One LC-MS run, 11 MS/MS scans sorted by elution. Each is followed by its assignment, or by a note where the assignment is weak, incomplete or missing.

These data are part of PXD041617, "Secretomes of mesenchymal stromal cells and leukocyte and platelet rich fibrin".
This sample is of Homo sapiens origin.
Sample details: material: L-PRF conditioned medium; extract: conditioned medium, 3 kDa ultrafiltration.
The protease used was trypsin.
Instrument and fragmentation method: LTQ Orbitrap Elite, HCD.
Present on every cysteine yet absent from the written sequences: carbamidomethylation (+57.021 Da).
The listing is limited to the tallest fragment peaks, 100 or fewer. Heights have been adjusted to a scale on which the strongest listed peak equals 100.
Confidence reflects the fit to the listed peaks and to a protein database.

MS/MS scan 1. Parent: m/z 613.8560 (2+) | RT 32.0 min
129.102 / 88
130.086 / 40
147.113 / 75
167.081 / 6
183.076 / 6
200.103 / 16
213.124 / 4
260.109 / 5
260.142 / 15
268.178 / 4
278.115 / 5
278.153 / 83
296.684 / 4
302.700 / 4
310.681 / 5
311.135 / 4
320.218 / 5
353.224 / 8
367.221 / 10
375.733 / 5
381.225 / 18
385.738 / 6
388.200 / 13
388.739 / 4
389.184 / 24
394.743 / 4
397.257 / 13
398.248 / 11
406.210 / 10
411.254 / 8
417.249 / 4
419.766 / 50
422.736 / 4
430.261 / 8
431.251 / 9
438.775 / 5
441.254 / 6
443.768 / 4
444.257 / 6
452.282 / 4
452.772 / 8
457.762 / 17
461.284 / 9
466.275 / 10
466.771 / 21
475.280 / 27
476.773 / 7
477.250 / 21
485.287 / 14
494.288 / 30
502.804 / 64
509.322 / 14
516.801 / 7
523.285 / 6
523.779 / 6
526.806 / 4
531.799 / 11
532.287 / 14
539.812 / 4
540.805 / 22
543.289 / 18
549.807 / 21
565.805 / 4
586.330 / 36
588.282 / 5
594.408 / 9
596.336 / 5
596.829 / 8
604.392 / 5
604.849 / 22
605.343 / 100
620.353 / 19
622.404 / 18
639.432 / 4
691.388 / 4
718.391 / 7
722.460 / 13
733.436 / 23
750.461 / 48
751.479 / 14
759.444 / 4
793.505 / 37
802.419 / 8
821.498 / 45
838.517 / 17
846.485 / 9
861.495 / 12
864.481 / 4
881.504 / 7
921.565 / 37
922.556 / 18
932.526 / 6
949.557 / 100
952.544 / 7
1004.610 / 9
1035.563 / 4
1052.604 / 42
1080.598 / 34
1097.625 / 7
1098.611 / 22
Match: [Gln->pyro-Glu]-QLRKLQAQMK (confidence 99%)
Theoretical neutral mass: 1225.6965 Da
Precursor error: +0.8 ppm
Annotated peaks:
  949.557 b8
  605.343 parent-NH3++
  129.102 y1-H2O
  278.153 y2
  147.113 y1
  750.461 b6
  821.498 b7
  1052.604 a9
  130.086 y1-NH3
  793.505 a7
  921.565 a8
  1080.598 b9
  475.280 b8++
  389.184 y3-NH3
  733.436 b6-NH3
  604.849 parent-H2O++
  540.805 b9++
  477.250 y4
  466.771 b8-NH3++
  381.225 b3
  622.404 b5
  200.103 QA internal
  260.142 y2-H2O
  532.287 b9-NH3++
  509.322 b4
  388.200 y3-H2O
  531.799 b9-H2O++
  367.221 b6-NH3++
  406.210 y3
  466.275 b8-H2O++
  594.408 a5
  846.485 y7
  411.254 b7++
  718.391 y6
  932.526 b8-NH3
  604.392 b5-H2O
  375.733 b6++
  588.282 y5-NH3
  260.109 QM internal
  302.700 b5-H2O++

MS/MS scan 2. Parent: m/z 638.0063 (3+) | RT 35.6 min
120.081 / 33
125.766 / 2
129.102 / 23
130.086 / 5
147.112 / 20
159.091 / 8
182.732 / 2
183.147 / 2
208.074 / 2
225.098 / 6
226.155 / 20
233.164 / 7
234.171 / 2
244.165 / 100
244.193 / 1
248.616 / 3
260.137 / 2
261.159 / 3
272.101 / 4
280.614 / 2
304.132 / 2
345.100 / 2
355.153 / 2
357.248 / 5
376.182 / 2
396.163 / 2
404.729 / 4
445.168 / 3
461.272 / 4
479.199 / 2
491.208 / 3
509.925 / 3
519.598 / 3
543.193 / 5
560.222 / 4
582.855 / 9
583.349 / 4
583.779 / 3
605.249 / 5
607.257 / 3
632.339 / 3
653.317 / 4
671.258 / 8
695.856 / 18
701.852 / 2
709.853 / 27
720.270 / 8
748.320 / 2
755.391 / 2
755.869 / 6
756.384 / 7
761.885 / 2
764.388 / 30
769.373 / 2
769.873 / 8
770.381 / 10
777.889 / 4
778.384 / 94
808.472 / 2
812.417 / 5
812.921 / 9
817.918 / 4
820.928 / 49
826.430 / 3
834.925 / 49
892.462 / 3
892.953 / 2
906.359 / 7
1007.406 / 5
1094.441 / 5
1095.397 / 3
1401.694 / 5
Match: FLENEDRRSASLHLPK (confidence 90%)
Theoretical neutral mass: 1910.9963 Da
Precursor error: +0.4 ppm
Annotated peaks:
  244.165 y2
  778.384 b13++
  834.925 b14++
  120.081 immonium F
  709.853 b12++
  129.102 y1-H2O
  147.112 y1
  226.155 y2-H2O
  770.381 b13-NH3++ 13C
  582.855 y10++
  769.873 b13-NH3++
  233.164 a2
  357.248 y3
  130.086 y1-NH3
  653.317 b11++
  817.918 y14-NH3++
  261.159 b2
  826.430 y14++
  748.320 b6
  769.373 b13-H2O++

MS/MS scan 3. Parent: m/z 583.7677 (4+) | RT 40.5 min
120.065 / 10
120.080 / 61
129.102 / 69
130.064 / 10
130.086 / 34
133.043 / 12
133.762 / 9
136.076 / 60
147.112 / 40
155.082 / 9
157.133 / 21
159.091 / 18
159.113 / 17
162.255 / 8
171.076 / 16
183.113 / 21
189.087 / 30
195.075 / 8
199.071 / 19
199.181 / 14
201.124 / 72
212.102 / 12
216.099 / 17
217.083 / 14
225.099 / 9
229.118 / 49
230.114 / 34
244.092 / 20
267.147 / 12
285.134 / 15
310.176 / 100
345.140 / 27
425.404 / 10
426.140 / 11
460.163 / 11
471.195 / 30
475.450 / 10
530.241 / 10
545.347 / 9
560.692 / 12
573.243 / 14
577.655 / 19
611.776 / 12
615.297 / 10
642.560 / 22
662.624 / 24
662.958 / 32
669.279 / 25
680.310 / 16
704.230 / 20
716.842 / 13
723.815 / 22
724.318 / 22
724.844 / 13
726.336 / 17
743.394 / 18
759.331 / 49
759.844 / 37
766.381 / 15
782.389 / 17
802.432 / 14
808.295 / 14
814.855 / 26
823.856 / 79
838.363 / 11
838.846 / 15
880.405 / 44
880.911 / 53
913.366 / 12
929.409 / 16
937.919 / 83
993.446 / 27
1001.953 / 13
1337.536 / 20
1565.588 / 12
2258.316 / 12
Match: IDTQDIEASHYRGYGNSDYK (confidence 99%)
Theoretical neutral mass: 2331.0404 Da
Precursor error: +0.6 ppm
Annotated peaks:
  310.176 y2
  937.919 y16++
  823.856 y14++
  201.124 a2
  129.102 y1-H2O
  136.076 immonium Y
  880.911 y15++ 13C
  759.331 y13++
  229.118 b2
  880.405 y15++
  147.112 y1
  130.086 y1-NH3
  230.114 TQ internal
  189.087 DT-CO internal
  993.446 y17-NH3++
  345.140 DTQ internal
  814.855 y14-H2O++
  724.318 y12++ 13C
  723.815 y12++
  244.092 QD internal
  199.071 DT-H2O internal
  216.099 QD-CO internal
  680.310 y11++
  929.409 y16-NH3++
  573.243 b5
  217.083 DT internal
  1001.953 y17++
  611.776 y10++
  212.102 TQ-H2O internal
  460.163 DTQD internal
  530.241 y9++
  225.099 SH internal

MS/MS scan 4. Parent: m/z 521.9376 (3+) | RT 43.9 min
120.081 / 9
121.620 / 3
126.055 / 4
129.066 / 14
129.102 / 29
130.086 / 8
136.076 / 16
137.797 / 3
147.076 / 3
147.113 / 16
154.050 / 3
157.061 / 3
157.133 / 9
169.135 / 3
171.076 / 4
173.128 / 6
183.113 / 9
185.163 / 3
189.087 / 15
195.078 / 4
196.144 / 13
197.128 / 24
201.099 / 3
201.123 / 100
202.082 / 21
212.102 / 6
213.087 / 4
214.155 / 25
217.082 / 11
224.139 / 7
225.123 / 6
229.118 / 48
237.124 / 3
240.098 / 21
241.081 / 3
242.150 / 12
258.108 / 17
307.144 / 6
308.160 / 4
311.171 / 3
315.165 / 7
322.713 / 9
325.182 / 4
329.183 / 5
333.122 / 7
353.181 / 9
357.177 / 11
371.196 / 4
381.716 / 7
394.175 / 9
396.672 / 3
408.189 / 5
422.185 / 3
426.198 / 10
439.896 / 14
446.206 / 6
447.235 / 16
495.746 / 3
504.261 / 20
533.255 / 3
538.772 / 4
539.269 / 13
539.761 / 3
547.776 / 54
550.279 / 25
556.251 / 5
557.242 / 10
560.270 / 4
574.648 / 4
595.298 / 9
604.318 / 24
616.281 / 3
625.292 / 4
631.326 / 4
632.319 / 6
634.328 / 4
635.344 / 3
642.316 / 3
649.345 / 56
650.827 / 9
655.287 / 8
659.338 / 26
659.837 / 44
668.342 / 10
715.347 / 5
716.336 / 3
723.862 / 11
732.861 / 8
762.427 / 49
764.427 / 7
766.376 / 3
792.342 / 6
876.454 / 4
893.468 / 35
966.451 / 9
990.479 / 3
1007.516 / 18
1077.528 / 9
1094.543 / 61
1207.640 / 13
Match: VEQLSNMIVRSCK (confidence 99%)
Theoretical neutral mass: 1562.7909 Da
Precursor error: +0.1 ppm
Annotated peaks:
  201.123 a2
  1094.543 y9
  649.345 y5
  547.776 y9++
  762.427 y6
  229.118 b2
  659.837 y11-NH3++
  893.468 y7
  129.102 y1-H2O
  659.338 y11-H2O++
  214.155 QL-CO internal
  550.279 y4
  604.318 y10++
  202.082 SN internal
  240.098 EQ-H2O internal
  504.261 y8++
  1007.516 y8
  258.108 EQ internal
  447.235 y7++
  147.113 y1
  539.269 y9-NH3++
  1207.640 y10
  242.150 QL internal
  357.177 b3
  723.862 y12-H2O++
  668.342 y11++
  394.175 y3
  1077.528 y9-NH3
  130.086 y1-NH3
  732.861 y12++
  315.165 LSN internal
  381.716 y6++
  333.122 SNM internal
  446.206 LSNM internal
  632.319 y5-NH3
  307.144 y2
  329.183 a3
  325.182 y5++
  631.326 y5-H2O
  876.454 y7-NH3
  538.772 y9-H2O++
  533.255 y4-NH3
  990.479 y8-NH3
  495.746 y8-NH3++

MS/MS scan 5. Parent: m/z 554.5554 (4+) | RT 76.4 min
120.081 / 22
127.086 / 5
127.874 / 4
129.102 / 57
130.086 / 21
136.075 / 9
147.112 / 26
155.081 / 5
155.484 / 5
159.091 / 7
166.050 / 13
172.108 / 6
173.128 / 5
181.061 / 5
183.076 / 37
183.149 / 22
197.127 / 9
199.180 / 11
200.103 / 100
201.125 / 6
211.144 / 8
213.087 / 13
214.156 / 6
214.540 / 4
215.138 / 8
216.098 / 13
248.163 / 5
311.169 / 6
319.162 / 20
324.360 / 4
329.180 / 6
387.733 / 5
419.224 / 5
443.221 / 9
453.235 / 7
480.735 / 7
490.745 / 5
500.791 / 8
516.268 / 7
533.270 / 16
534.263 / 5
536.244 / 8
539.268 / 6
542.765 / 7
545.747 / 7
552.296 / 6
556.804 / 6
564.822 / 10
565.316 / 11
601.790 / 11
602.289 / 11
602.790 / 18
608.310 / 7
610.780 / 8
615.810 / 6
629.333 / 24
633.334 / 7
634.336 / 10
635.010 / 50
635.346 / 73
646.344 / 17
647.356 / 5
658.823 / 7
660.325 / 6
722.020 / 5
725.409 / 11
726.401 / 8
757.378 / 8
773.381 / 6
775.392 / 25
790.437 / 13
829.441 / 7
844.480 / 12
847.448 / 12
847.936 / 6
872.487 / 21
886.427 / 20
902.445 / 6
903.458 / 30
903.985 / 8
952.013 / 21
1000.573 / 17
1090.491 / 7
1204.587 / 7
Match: AQIPILRMNFKQELNGNTK (confidence 99%)
Theoretical neutral mass: 2214.1943 Da
Precursor error: -0.8 ppm
Annotated peaks:
  200.103 b2
  635.346 y16+++ 13C
  129.102 y1-H2O
  635.010 y16+++
  183.076 b2-NH3
  903.458 y8
  147.112 y1
  775.392 y7
  629.333 y6-NH3
  183.149 IP-CO internal
  120.081 immonium F
  130.086 y1-NH3
  952.013 y16++
  886.427 y8-NH3
  646.344 y6
  533.270 y5
  216.098 NT internal
  725.409 PILRMN internal
  443.221 y8-H2O++
  757.378 y7-H2O
  211.144 IP internal
  516.268 y9++
  172.108 a2
  419.224 y4
  248.163 y2

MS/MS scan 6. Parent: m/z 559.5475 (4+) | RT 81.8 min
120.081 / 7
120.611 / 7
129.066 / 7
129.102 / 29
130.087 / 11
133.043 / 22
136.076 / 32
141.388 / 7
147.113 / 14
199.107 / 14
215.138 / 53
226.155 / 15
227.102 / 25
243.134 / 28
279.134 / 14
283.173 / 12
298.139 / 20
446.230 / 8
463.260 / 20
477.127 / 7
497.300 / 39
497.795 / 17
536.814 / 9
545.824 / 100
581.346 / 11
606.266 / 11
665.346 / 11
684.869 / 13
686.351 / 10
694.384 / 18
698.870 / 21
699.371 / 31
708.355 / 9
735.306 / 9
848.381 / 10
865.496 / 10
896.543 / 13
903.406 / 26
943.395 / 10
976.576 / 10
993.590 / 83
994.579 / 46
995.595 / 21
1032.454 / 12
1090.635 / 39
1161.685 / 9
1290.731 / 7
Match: IECGPKYPEAPPFVRFVTK (confidence 90%)
Theoretical neutral mass: 2234.1558 Da
Precursor error: +2.3 ppm
Annotated peaks:
  545.824 y9++
  993.590 y8
  215.138 a2
  1090.635 y9
  497.300 y8++
  136.076 immonium Y
  129.102 y1-H2O
  243.134 b2
  227.102 PE internal
  133.043 immonium C(cam)
  463.260 y12+++
  298.139 PEA internal
  694.384 y12++
  226.155 PK internal
  147.113 y1
  199.107 PE-CO internal
  896.543 y7
  581.346 y10++
  130.087 y1-NH3
  686.351 PKYPEA internal
  976.576 y8-NH3
  848.381 b7
  536.814 y9-H2O++
  1161.685 y10
  120.081 immonium F
  1290.731 y11

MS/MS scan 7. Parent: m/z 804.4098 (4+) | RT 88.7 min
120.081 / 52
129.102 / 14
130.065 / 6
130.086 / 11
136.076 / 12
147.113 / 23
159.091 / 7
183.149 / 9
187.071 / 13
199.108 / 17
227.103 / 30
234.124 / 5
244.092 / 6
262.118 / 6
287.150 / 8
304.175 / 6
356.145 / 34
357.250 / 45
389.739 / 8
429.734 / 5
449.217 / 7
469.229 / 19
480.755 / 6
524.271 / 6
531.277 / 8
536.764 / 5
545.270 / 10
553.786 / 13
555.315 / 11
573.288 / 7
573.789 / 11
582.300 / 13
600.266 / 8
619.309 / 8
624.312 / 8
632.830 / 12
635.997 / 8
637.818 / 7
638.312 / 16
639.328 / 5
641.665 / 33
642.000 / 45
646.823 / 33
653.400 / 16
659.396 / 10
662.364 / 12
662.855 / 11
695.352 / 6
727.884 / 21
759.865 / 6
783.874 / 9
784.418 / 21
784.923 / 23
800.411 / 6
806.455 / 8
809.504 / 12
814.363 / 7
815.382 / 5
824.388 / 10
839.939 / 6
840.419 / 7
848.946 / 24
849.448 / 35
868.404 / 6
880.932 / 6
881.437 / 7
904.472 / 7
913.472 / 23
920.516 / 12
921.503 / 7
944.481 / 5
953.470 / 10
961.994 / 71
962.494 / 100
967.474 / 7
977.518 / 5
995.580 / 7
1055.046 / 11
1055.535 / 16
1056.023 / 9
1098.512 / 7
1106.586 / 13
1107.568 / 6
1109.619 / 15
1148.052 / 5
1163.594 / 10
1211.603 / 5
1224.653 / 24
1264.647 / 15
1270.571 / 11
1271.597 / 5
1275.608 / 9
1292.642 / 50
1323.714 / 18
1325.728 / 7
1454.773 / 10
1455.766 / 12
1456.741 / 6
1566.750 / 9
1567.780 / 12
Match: FRKLNFNGEGEPEELMVDNWRPAQPLK (confidence 99%)
Theoretical neutral mass: 3213.6030 Da
Precursor error: +2.2 ppm
Annotated peaks:
  962.494 y16++ 13C
  961.994 y16++
  120.081 immonium F
  1292.642 b11
  642.000 y16+++ 13C
  357.250 y3
  849.448 y14++ 13C
  356.145 EPE internal
  646.823 b11++
  641.665 y16+++
  227.103 EP internal
  848.946 y14++
  1224.653 y10
  784.923 y13++ 13C
  913.472 y15++
  147.113 y1
  784.418 y13++
  727.884 y12++
  469.229 PEEL internal
  1323.714 y11
  199.108 EP-CO internal
  653.400 y6
  638.312 b11-NH3++
  1264.647 a11
  1109.619 y9
  129.102 y1-H2O
  1106.586 b9
  582.300 b10++
  187.071 GE internal
  553.786 b9++
  809.504 y7
  1455.766 y12 13C
  662.364 y11++
  920.516 b7
  1055.046 y18++
  555.315 y9++
  130.086 y1-NH3
  573.789 b10-NH3++
  1454.773 y12
  953.470 b24+++
  545.270 b9-NH3++
  824.388 b14++
  659.396 b5
  1163.594 b10
  1275.608 b11-NH3
  600.266 PEELM internal
  287.150 b2-NH3
  806.455 b6
  881.437 b15++ 13C
  637.818 b11-H2O++
  995.580 y8
  840.419 y14-NH3++
  159.091 immonium W
  573.288 b10-H2O++
  904.472 y15-H2O++
  695.352 b12++
  759.865 b13++
  880.932 b15++
  480.755 b8-NH3++
  244.092 GEG internal
  262.118 NF internal
  839.939 y14-H2O++
  304.175 b2
  234.124 NF-CO internal
  815.382 b14-H2O++
  1148.052 y20++
  977.518 b8

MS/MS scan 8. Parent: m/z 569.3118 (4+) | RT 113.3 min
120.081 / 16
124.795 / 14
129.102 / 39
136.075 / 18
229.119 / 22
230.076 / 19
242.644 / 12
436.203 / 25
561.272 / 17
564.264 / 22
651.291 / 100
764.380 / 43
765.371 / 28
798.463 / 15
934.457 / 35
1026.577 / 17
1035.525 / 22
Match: VTKLQVELDNVTGLLSQSDSK (confidence 90%)
Theoretical neutral mass: 2273.2115 Da
Precursor error: +2.9 ppm
Annotated peaks:
  651.291 y6
  764.380 y7
  129.102 y1-H2O
  436.203 y4
  229.119 VE internal
  1035.525 y10
  564.264 y5
  230.076 DN internal
  1026.577 b9
  798.463 b7

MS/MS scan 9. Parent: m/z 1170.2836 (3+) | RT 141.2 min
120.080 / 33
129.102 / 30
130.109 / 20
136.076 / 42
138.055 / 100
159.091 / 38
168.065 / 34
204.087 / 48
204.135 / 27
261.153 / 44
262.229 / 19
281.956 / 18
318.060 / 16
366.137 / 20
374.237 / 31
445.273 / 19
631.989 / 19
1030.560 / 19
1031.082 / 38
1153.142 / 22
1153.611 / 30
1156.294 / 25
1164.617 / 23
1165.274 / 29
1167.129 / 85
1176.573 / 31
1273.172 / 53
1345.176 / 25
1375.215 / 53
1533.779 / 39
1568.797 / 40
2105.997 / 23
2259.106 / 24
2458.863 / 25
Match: TGAQELLRVLRAQPVQVAEGSEPDGFWEALGGK (confidence 60%); something unlisted (confidence 40%)
Annotated peaks:
  1167.129 b22++
  1273.172 b24++
  1375.215 b26++
  261.153 y3
  159.091 immonium W
  120.080 immonium F
  1176.573 y11
  374.237 y4
  129.102 y1-H2O
  204.135 y2
  1164.617 parent-NH3+++
  445.273 y5

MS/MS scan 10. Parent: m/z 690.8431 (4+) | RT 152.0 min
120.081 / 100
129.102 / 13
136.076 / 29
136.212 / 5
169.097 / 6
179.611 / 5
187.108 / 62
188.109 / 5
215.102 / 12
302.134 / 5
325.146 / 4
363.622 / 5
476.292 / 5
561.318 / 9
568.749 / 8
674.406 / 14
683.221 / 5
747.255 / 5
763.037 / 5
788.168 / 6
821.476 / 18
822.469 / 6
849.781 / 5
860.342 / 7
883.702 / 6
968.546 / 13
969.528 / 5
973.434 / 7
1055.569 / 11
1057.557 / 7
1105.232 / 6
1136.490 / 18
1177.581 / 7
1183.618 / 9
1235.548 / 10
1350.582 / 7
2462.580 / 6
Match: DVYLLHESYDDVQQSFFLAETLK (confidence 90%)
Theoretical neutral mass: 2759.3330 Da
Precursor error: +3.7 ppm
Annotated peaks:
  120.081 immonium F
  187.108 a2
  136.076 immonium Y
  821.476 y7
  674.406 y6
  968.546 y8
  129.102 y1-H2O
  215.102 b2
  1055.569 y9
  1235.548 b10
  1183.618 y10
  561.318 y5
  1350.582 b11
  302.134 AET internal
  188.109 a2 13C

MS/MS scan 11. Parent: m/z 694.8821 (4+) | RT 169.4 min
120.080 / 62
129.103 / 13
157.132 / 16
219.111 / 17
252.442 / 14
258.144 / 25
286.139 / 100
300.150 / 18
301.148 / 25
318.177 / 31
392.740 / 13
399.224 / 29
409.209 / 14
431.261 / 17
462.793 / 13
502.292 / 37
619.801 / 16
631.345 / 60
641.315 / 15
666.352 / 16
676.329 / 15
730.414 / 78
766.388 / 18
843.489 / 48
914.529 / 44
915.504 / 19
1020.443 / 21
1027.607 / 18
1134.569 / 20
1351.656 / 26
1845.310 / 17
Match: DGLILTSRGPGTSFEFALAIVEALNGK (confidence 90%)
Theoretical neutral mass: 2775.4807 Da
Precursor error: +6.7 ppm
Annotated peaks:
  286.139 b3
  730.414 y7
  120.080 immonium F
  631.345 y6
  843.489 y8
  914.529 y9
  502.292 y5
  318.177 y3
  399.224 b4
  301.148 y3-NH3
  258.144 a3
  766.388 b15++
  1027.607 y10
  219.111 FA internal
  431.261 y4
  129.103 y1-H2O